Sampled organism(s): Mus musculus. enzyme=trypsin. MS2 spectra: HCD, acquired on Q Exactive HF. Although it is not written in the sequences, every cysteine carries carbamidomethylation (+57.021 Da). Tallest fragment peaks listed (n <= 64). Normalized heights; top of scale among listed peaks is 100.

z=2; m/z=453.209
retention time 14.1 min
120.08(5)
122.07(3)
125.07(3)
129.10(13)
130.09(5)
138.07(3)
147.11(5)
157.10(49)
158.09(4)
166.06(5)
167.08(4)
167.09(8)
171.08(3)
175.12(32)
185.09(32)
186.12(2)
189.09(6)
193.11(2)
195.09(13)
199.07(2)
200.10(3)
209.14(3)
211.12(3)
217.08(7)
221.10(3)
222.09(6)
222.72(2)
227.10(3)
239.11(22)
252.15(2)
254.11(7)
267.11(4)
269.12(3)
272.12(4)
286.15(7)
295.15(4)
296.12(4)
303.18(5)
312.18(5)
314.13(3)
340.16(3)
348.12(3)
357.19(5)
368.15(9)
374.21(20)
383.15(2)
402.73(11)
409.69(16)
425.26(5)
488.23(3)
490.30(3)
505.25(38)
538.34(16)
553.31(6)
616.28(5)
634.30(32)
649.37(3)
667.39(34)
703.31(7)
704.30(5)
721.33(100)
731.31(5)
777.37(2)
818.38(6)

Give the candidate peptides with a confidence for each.
SPSEMAQR, 0.99

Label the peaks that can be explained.
m/z 175.12: y1 +R
m/z 303.18: y2 +Q
m/z 374.21: y3 +A
m/z 505.25: y4 +M
m/z 634.30: y5 +E
m/z 721.33: y6 +S
m/z 818.38: y7 +P
m/z 409.69: y7^2+
m/z 185.09: b2 +SP
m/z 272.12: b3 +S
m/z 158.09: y1-NH3
m/z 286.15: y2-NH3
m/z 357.19: y3-NH3
m/z 488.23: y4-NH3
m/z 703.31: y6-H2O
m/z 704.30: y6-NH3
m/z 167.08: b2-H2O
m/z 254.11: b3-H2O
m/z 383.15: b4-H2O
m/z 157.10: a2
m/z 189.09: SE-CO internal
m/z 199.07: SE-H2O internal
m/z 200.10: AQ internal
m/z 217.08: SE internal
m/z 296.12: PSE-H2O internal
m/z 314.13: PSE internal
m/z 348.12: SEM internal
Probable co-eluting peptide: THELLHR (2+), giving b2 239.11, y2 312.18, b3 368.15, y3 425.26, y4 538.34, y5 667.39